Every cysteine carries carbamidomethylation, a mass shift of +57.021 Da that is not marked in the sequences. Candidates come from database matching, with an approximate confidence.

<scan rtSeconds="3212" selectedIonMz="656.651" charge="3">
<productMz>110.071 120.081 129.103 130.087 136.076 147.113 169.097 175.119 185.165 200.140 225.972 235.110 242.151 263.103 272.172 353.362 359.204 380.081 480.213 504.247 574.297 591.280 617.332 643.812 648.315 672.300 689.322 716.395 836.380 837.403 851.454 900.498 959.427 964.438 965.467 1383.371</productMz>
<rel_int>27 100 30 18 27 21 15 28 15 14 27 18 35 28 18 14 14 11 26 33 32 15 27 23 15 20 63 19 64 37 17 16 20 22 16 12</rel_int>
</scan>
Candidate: FDLQIVSSNQFDNTSPR (0.99)
Chemical formula: C85H130N24O30
Calculated mass: 1966.9385 Da
Backbone bonds with an ion: 11 of 16
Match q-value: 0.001
Ion assignments: 175.119 -> y1, 272.172 -> y2, 359.204 -> y3, 574.297 -> y5, 689.322 -> y6, 836.380 -> y7, 964.438 -> y8, 263.103 -> b2, 504.247 -> b4, 617.332 -> b5, 716.395 -> b6, 672.300 -> y6-NH3, 235.110 -> a2, 242.151 -> int LQ, 120.081 -> immonium F

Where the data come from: Species sampled: Scophthalmus maximus. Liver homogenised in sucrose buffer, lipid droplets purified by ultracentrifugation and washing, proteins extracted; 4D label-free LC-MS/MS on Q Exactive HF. Recorded for this sample: material: liver lipid droplets; time: 48 hours post-injection; treatment: PBS injection (control). Enzyme: trypsin. The instrument in this experiment was Q Exactive HF; ions were fragmented by HCD.